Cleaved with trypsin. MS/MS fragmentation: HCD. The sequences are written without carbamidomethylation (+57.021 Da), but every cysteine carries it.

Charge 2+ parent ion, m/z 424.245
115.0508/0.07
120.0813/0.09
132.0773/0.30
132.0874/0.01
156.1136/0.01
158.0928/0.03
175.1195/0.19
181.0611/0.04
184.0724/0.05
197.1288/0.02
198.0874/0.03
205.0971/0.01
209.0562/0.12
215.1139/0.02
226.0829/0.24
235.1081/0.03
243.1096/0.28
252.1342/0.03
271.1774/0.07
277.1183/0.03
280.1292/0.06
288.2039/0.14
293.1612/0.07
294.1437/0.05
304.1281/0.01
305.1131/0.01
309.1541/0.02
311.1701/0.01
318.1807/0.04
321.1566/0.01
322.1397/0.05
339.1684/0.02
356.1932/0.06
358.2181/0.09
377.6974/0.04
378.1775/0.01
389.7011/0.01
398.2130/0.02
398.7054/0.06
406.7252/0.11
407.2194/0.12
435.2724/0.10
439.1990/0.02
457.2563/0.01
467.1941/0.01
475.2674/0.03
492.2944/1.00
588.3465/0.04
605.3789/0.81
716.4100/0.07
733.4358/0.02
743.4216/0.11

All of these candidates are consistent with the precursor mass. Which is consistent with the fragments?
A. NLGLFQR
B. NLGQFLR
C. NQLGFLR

Selected: C, NQLGFLR.

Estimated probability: 99%
Fragment annotation: 492.2944 is y4, 605.3789 is y5, 243.1096 is b2, 226.0829 is b2-NH3, 175.1195 is y1, 288.2039 is y2, 435.2724 is y3, 120.0813 is imm F, 271.1774 is y2-NH3, 716.4100 is y6-NH3, 356.1932 is b3, 588.3465 is y5-NH3, 318.1807 is int. LGF, 475.2674 is y4-NH3, 158.0928 is y1-NH3, 733.4358 is y6, 215.1139 is a2, 339.1684 is b3-NH3, 205.0971 is int. GF